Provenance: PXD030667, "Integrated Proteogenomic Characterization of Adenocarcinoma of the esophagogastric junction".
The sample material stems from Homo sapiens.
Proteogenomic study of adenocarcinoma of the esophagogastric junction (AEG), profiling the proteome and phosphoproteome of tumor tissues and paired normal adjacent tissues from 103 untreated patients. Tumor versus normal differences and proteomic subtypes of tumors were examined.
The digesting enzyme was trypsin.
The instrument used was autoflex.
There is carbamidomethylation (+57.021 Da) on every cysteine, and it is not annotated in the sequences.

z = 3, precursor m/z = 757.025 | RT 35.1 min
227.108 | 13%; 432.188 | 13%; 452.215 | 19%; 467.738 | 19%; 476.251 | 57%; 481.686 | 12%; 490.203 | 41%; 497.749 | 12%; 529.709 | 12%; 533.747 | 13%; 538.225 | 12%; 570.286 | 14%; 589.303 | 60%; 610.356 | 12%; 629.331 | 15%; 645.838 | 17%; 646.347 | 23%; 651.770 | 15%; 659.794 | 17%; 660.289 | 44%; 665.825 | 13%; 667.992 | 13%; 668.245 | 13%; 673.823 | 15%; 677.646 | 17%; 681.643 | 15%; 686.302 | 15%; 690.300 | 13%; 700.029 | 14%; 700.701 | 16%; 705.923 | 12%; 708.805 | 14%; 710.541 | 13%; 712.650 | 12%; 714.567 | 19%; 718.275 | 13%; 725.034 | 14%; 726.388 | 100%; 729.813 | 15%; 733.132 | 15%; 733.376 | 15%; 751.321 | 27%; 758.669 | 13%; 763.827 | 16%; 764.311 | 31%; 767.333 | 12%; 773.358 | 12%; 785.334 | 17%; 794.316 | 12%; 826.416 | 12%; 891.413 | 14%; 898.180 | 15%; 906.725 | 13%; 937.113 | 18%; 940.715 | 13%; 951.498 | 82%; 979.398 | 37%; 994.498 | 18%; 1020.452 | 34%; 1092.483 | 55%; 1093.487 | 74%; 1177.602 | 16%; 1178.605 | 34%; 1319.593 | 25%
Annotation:
629.331,y6
726.388,y7
951.498,y9
476.251,y9^2+
1177.602,y11
589.303,y11^2+
645.838,y12^2+
979.398,b8
490.203,b8^2+
1092.483,b9
659.794,b11^2+
467.738,y9-NH3^2+
481.686,b8-NH3^2+
994.498,b9-H3PO4
497.749,b9-H3PO4^2+
538.225,b9-NH3^2+
763.827,b13-NH3^2+
452.215,internal-PEPQ
1093.487,b9 13C
Putative IDs:
1. NAS(ph)RENLNLPEPQPATGQPR - 90%
Mods: phosphorylation on S3
Monoisotopic mass: 2268.0648 Da
Intensity explained: 48%
Protein: Protocadherin-12 (PCDH12, Q9NPG4)
Location: 857-876
Protein's organism: Homo sapiens
Order taken from the database: N1-N8, P10-E11, P12-Q13, A15-R20